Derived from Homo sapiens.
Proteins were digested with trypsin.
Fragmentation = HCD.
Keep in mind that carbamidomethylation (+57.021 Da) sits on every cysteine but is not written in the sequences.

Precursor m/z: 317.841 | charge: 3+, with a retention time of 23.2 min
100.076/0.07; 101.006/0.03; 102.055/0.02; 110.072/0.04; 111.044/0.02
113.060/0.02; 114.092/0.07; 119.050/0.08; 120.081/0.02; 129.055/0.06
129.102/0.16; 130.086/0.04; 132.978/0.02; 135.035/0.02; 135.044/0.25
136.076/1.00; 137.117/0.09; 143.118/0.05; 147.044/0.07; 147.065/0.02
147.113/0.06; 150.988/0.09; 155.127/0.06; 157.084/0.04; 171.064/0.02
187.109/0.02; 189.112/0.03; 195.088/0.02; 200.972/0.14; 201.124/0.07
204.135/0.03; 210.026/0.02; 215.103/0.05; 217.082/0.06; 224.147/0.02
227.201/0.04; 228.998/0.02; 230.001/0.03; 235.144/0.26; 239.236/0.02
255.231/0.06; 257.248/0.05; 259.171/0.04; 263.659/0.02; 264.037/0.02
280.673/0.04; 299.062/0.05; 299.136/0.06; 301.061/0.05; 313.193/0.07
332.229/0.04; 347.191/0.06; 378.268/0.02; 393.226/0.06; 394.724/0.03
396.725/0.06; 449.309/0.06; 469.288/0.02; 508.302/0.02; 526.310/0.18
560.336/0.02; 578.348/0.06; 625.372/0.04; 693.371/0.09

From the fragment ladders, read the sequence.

Precursor: m/z 317.841; charge: 3+; neutral mass: 950.501 Da.

The y series goes from the C-terminus, and its starting value is water plus a proton (19.018):
y1 147.113: +128.095 = K
y2 204.135: +57.022 = G
y3 332.229: +128.094 = K
y4 469.288: +137.059 = H
y5 526.310: +57.022 = G
y6 625.372: +99.062 = V
What is left from the last y ion to MH+: 326.14 = a gap consistent with Y + Y

Combined: <326.14>VGHKGK. These steps give only the mass of each gap.

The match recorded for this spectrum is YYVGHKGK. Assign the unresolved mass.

326.14 = YY (calculated 326.127)
Its calculated mass is 950.497 Da, and the precursor gives 950.501.

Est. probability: 0.99
Annotation:
110.07  Imm-H
129.10  y1-H2O
130.09  y1-NH3
136.08  Imm-Y
147.11  y1
187.11  y2-NH3
195.09  internal GH
204.14  y2
263.66  y5^2+
299.14  a2
313.19  y6^2+
332.23  y3
394.72  y7^2+
469.29  y4
526.31  y5
625.37  y6